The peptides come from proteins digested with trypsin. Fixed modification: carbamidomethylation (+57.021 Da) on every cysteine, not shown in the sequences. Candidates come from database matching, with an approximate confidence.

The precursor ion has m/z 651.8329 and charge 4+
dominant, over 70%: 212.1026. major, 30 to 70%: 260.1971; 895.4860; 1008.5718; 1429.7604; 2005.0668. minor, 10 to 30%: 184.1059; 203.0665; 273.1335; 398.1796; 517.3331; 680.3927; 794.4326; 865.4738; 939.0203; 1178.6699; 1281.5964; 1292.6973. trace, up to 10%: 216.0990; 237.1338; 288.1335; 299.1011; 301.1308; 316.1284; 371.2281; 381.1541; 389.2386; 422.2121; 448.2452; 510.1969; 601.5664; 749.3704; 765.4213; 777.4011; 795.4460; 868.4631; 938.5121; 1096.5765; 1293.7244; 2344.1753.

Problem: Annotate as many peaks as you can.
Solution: 184.1059 -> int PN-CO; 203.0665 -> b2; 212.1026 -> int PN; 216.0990 -> int TN; 237.1338 -> int VH; 260.1971 -> y2; 273.1335 -> int NW-CO; 288.1335 -> int WE-CO; 301.1308 -> int NW; 316.1284 -> int WE; 371.2281 -> y3-H2O; 389.2386 -> y3; 398.1796 -> int PNW; 422.2121 -> int HNGI; 448.2452 -> y7++; 517.3331 -> y4; 680.3927 -> y5; 777.4011 -> y6-NH3; 794.4326 -> y6; 895.4860 -> y7; 938.5121 -> y16++; 1008.5718 -> y8; 1178.6699 -> y10; 1292.6973 -> y11; 1429.7604 -> y12; 2005.0668 -> y17

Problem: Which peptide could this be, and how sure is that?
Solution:
1. SDPNWEFSIVHNGIITNYKELK (confidence 0.99)

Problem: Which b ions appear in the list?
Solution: b2.

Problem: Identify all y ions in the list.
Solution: y2, y3, y4, y5, y6, y7, y8, y10, y11, y12, y16 and y17.

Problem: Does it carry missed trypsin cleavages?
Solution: 1 left uncut: after K19.